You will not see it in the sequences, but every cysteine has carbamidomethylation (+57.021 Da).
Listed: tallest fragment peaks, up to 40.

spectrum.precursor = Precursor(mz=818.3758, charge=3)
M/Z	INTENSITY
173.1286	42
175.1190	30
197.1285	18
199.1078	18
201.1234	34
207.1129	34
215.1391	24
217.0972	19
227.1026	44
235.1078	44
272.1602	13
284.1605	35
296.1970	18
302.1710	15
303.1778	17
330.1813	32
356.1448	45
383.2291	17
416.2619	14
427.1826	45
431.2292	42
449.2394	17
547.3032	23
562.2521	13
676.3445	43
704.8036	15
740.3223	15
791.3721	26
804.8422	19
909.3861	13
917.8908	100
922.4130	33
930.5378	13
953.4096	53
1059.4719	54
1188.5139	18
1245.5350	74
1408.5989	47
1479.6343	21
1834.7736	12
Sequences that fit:
* FSITVAPEEAYGEHMDEMIQR (prob. 0.99)
Modifications: none
Precursor mass error: +0.7 ppm
Share of listed intensity explained: 95%
Bonds covered: 17 of 20
Species: Aliivibrio salmonicida
Precursor neutral mass: 2452.106 Da
Peak identities: {"SI-28 internal": 173.1286, "y1": 175.1190, "IT-18 internal": 197.1285, "PE-28 internal": 199.1078, "SI internal": 201.1234, "a2": 207.1129, "IT internal": 215.1391, "b2-18": 217.0972, "PE internal": 227.1026, "b2": 235.1078, "TVA internal": 272.1602, "SIT-18 internal": 284.1605, "SIT internal": 302.1710, "y2": 303.1778, "b3-18": 330.1813, "PEE internal": 356.1448, "y3": 416.2619, "APEE internal": 427.1826, "b4-18": 431.2292, "b4": 449.2394, "y4": 547.3032, "y5": 676.3445, "y11^2": 704.8036, "y12^2": 740.3223, "y6": 791.3721, "y13^2": 804.8422, "y15-17^2": 909.3861, "y15^2": 917.8908, "y7": 922.4130, "y16^2": 953.4096, "y8": 1059.4719, "y9": 1188.5139, "y10": 1245.5350, "y11": 1408.5989, "y12": 1479.6343, "y15": 1834.7736}

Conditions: Species: Aliivibrio salmonicida LFI1238. Sample conditions: strain: LFI1238; medium: minimal medium with 1% beta-chitin as sole carbon source; time: mid-exponential phase. Enzymatic digestion was performed using trypsin. Acquisition details: instrument Q Exactive, fragmentation HCD.